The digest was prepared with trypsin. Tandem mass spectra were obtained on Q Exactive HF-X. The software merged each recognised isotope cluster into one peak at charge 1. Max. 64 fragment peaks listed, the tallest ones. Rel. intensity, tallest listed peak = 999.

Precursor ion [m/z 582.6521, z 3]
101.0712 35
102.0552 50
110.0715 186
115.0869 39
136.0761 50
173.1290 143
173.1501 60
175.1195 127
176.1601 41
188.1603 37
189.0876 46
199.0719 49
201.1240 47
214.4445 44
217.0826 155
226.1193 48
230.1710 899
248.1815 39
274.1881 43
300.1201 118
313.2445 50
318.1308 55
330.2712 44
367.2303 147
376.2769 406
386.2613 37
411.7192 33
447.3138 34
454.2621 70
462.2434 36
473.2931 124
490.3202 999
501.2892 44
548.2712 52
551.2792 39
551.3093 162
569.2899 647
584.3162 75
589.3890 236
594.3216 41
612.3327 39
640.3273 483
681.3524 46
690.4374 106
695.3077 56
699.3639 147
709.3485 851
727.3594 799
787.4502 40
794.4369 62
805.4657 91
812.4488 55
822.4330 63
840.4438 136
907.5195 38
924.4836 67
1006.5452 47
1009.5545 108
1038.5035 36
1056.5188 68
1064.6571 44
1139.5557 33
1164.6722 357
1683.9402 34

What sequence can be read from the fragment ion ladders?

Precursor at m/z 582.6521 and 3+, hence neutral mass 1744.934 Da.

y fragments, read from the C-terminus, starting with one water and one proton (19.018):
y1 376.2769: +357.2591 = K(+229.16)
y2 490.3202: +114.0433 = N
y3 589.3890: +99.0688 = V
y4 690.4374: +101.0484 = T
y5 805.4657: +115.0283 = D
From the last y ion to the intact peptide (MH+): 940.48 = an unread stretch

The b series goes from the N-terminus, and its starting value is a proton (1.007):
b1 367.2303: +366.2230 = H with the terminal +229.16
b2 454.2621: +87.0318 = S
b3 569.2899: +115.0278 = D
b4 640.3273: +71.0374 = A
b5 727.3594: +87.0321 = S
b6 840.4438: +113.0844 = L/I
b8 1056.5188: +216.0750 = a gap that could be D + T, or E + S

From b 840.4438, y 805.4657 and the neutral mass: 101.04 = T

The peptide comes out as (tmt)-HSDASLTDTVNK(tmt), calculated mass 1744.936 Da. Telling L from I takes more than these masses.

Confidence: very high
Peak annotations: 110.07: imm H, 173.13: SL-CO internal, 189.09: TD-CO internal, 199.07: TD-H2O internal, 201.12: SL internal, 217.08: TD internal, 230.17: intact tag, 300.12: TDT-H2O internal, 318.13: TDT internal, 367.23: b1+, 376.28: y1+, 411.72: b6-H2O++, 454.26: b2+, 462.24: b7-H2O++, 473.29: y2-NH3+, 490.32: y2+, 551.28: b3-H2O+, 569.29: b3+, 589.39: y3+, 612.33: a4+, 640.33: b4+, 690.44: y4+, 699.36: a5+, 709.35: b5-H2O+, 727.36: b5+, 787.45: y5-H2O+, 805.47: y5+, 812.45: a6+, 822.43: b6-H2O+, 840.44: b6+, 1038.50: b8-H2O+, 1056.52: b8+, 1139.56: b9-H2O+